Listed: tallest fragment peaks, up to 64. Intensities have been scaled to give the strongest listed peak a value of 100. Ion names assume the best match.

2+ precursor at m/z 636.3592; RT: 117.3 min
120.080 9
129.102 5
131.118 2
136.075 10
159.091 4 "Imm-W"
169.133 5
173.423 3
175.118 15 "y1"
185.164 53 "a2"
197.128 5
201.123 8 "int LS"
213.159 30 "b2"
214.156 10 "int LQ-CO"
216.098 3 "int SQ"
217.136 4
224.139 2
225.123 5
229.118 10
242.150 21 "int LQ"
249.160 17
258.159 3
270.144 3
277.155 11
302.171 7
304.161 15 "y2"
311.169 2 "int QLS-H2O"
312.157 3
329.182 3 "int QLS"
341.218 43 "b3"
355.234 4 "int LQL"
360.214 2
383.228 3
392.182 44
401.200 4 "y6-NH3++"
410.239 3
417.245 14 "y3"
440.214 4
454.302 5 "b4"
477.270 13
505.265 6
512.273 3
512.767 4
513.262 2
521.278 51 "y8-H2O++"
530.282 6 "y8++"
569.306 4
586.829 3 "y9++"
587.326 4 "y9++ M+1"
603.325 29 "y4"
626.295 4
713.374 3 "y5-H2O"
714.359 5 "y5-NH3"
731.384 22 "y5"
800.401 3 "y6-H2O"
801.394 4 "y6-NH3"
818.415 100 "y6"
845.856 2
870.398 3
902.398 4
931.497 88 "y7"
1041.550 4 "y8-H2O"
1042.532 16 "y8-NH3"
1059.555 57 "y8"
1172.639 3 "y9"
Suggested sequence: VLQLSQWLER
Match confidence: very strong
Could also be: none in contention
Formula: C58H94N16O16
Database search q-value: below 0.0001
Order not shown by the fragments: none

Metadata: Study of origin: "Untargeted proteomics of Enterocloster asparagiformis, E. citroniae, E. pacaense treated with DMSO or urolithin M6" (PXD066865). The sample: material: cell lysate; treatment: vehicle (DMSO); time: 4 h. Protein digestion was performed with trypsin. MS instrument: Orbitrap Fusion.